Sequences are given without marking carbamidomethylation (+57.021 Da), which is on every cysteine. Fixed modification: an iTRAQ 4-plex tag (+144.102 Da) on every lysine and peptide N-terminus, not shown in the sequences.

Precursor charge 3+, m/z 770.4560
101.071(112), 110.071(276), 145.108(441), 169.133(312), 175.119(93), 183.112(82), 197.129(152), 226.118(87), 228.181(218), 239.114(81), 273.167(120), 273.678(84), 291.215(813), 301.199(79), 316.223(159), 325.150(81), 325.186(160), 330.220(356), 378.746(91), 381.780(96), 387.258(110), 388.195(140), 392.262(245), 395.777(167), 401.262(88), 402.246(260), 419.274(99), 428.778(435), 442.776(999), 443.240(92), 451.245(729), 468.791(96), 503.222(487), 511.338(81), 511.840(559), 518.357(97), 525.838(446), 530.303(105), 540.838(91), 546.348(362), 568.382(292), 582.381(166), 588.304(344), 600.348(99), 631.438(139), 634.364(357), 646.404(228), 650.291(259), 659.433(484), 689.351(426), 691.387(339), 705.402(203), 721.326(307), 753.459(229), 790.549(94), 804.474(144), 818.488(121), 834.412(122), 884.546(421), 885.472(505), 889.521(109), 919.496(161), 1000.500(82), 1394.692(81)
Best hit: KTKPYIQVDIGGGQTK
Estimated confidence: 0.99
Close rivals: -
Molecular formula: C93[13C]12H177N25[15N]4O28; Theoretical neutral mass: 2308.3602 Da; Matched intensity: 31%; Bond coverage: 11 of 15; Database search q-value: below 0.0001; Species: Mus musculus; Neutral mass: 2308.346 Da
Ions assigned: 101.071 -> immonium Q; 145.108 -> cleaved tag; 291.215 -> y(1); 392.262 -> y(2); 395.777 -> b(3)²⁺; 451.245 -> y(8)-H2O²⁺; 518.357 -> b(2); 525.838 -> b(5)²⁺; 582.381 -> b(6)²⁺; 634.364 -> y(5); 646.404 -> b(7)²⁺; 691.387 -> y(6); 753.459 -> b(9)²⁺; 790.549 -> b(3); 804.474 -> y(7); 919.496 -> y(8)

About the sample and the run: This sample is of Mus musculus origin. Conditions of this sample: material: sperm; itraq mix: Cmtm4 knockout and wild type. Enzyme: trypsin. Instrument for these spectra: Q Exactive.